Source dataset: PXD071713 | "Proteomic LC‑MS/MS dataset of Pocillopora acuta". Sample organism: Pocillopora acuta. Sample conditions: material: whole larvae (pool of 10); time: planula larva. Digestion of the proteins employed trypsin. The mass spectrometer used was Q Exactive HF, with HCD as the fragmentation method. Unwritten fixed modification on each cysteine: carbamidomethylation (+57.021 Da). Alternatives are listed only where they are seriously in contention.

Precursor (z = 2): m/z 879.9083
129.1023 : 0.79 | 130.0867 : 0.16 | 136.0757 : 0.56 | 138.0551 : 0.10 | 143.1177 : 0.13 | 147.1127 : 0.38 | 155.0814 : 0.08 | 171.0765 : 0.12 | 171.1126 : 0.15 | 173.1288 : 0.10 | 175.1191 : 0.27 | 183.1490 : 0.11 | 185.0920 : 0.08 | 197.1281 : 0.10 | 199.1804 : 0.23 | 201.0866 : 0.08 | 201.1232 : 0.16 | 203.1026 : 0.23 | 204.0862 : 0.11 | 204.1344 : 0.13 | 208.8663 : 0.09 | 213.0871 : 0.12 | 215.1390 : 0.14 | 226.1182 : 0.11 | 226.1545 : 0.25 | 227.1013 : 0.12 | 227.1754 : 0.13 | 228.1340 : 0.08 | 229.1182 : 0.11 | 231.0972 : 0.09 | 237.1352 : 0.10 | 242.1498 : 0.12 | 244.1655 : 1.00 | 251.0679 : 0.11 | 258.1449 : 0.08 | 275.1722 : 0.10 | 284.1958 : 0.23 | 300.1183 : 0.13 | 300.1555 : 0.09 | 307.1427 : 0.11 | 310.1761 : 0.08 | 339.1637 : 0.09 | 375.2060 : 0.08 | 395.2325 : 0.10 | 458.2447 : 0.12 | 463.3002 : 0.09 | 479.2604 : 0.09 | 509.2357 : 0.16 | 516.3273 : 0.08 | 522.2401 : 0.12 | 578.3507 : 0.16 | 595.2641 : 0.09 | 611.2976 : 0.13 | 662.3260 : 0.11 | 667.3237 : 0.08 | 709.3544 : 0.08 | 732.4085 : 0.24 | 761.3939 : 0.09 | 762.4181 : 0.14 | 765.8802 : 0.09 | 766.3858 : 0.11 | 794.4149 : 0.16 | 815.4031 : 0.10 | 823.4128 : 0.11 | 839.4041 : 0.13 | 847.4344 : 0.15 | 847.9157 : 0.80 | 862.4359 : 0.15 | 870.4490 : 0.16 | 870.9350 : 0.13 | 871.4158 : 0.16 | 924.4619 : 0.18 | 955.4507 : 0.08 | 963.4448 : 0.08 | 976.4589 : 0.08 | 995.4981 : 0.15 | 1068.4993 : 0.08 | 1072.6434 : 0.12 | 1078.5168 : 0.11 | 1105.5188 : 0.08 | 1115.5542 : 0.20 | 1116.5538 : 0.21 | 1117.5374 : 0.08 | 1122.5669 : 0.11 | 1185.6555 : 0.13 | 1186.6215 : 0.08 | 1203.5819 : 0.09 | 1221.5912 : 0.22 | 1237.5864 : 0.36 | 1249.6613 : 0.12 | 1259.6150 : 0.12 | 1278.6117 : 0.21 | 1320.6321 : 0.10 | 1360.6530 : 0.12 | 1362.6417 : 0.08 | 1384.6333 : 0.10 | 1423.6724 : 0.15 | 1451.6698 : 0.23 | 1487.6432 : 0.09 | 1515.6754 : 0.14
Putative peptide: RVFITDNFEDM(+15.99)MPK
Match probability: 0.90
Mods: oxidation on M11
Formula: C77H119N19O24S2
Calculated mass: 1757.8117 Da
Stretches of unproven order: R1-I4, T5-D6, N7-E9
Annotated peaks:
* 129.1023 = y1-H2O
* 130.0867 = y1-NH3
* 147.1127 = y1
* 226.1545 = y2-H2O
* 244.1655 = y2
* 375.2060 = y3
* 458.2447 = y4-CH4SO
* 516.3273 = b4
* 522.2401 = y4
* 732.4085 = b6
* 847.9157 = prec-CH4SO++
* 871.4158 = prec-NH3++
* 1105.5188 = b9-NH3
* 1122.5669 = b9
* 1237.5864 = b10
* 1384.6333 = b11
* 1451.6698 = b12-CH4SO
* 1515.6754 = b12